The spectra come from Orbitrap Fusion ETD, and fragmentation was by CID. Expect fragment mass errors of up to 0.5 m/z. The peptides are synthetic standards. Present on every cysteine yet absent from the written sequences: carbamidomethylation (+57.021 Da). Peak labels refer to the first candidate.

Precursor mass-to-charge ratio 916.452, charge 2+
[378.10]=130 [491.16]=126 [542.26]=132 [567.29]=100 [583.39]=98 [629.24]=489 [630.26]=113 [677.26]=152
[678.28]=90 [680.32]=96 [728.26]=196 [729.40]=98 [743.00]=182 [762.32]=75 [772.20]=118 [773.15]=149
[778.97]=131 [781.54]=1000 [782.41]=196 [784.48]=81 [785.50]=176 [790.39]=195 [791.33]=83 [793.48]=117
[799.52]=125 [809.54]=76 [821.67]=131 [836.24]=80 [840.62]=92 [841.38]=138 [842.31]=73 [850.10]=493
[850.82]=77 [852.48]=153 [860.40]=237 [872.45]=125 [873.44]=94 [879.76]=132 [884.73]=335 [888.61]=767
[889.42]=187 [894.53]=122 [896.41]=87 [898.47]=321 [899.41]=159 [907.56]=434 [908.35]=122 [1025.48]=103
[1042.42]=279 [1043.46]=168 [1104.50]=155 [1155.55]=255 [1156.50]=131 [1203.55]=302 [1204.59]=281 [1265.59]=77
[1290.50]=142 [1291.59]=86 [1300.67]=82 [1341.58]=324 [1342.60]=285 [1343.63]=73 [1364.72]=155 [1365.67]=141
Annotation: 542.26 = y5 | 629.24 = y6 +S | 728.26 = y7 +V | 1042.42 = y9 +QW | 1155.55 = y10 +I | 1341.58 = y11 +W | 378.10 = b3 +YDV | 491.16 = b4 +I | 677.26 = b5 +W | 790.39 = b6 +I | 1104.50 = b8 +QW | 1203.55 = b9 +V | 1290.50 = b10 +S | 743.00 = b12++ +GH | 799.52 = b13++ +L | 850.10 = b14++ +T | 896.41 = y8-H2O | 762.32 = a6 | 907.56 = parent-H2O++ | 630.26 = y6 13C | 729.40 = y7 13C | 791.33 = b6 13C | 1043.46 = y9 13C | 1156.50 = y10 13C | 1204.59 = b9 13C | 1291.59 = b10 13C | 1342.60 = y11 13C
Possible sequences: {"YDVIWIQWVSGHLTD": "99%"}
Formula: C87H122N20O24
Share of listed intensity explained: 46%
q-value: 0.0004
Measured neutral mass: 1830.889 Da
Order taken from the database: Y1-V3, Q7-W8, G11-H12